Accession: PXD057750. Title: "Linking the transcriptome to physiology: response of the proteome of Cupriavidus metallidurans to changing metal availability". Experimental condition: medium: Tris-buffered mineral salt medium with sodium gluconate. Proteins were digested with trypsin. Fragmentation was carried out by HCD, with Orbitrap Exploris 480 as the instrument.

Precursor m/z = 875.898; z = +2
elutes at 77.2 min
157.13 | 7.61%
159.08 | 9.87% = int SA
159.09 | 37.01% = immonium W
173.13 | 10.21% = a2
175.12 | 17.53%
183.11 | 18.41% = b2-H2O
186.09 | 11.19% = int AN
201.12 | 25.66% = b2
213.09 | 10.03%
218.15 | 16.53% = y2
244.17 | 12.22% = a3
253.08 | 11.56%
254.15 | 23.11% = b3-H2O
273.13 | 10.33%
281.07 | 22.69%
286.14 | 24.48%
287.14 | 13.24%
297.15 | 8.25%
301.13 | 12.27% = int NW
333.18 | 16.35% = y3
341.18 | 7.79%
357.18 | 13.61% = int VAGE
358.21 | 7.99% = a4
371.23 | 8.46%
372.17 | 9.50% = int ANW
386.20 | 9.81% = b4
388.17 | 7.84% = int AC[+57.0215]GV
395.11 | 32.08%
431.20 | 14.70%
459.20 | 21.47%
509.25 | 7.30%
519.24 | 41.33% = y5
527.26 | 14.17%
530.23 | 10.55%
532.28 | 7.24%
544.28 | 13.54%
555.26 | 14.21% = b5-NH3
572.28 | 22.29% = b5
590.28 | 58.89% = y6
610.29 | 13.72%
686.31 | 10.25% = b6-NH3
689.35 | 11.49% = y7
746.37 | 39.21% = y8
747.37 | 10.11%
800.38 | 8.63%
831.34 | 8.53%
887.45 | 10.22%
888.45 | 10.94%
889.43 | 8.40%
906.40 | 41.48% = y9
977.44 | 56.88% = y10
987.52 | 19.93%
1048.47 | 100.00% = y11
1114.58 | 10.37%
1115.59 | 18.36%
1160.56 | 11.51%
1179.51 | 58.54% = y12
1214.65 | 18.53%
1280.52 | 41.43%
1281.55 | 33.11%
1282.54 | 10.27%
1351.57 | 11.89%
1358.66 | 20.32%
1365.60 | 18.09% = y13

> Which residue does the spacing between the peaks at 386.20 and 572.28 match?
The distance between the peaks is 186.08, which fits the residue mass of tryptophan (W), 186.08.

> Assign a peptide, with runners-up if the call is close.
LSANWMAAC[+57.0215]GVAGEDAK [near certain, 99%]

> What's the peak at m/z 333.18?
m/z 333.18 is identified as y3, representing the last 3 residues (DAK), charge 1+.

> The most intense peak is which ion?
The m/z 1048.47 peak is y11, meaning the last 11 residues (AACGVAGEDAK), charge 1+.

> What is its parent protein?
Phosphoribosylformylglycinamidine synthase (purL, Q1LM77), residues 763 to 779.